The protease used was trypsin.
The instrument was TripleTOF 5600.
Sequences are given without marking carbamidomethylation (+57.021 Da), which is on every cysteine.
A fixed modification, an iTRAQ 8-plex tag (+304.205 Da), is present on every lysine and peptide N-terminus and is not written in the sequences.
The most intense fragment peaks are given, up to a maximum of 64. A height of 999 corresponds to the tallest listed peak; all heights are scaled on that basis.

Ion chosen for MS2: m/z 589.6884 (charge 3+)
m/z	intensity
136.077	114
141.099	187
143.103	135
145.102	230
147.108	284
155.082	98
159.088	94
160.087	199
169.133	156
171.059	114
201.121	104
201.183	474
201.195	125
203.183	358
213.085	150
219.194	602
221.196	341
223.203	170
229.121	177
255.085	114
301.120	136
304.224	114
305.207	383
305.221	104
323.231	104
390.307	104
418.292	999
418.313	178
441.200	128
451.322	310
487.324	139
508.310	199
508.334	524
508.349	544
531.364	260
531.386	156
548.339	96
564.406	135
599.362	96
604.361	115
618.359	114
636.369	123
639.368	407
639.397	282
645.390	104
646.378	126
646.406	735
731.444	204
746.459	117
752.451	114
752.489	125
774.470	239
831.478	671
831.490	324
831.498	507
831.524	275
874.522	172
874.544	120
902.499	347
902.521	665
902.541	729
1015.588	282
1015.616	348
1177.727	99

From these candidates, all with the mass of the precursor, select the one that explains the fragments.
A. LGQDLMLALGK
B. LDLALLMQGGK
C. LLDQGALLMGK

It's C: LLDQGALLMGK.

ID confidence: 0.99
Assigned peaks:
- 390.307: a_1
- 418.292: b_1
- 451.322: y_1
- 508.334: y_2
- 531.386: b_2
- 639.368: y_3
- 646.406: b_3
- 752.451: y_4
- 774.470: b_4
- 831.490: b_5
- 874.522: a_6
- 902.521: b_6
- 1015.616: b_7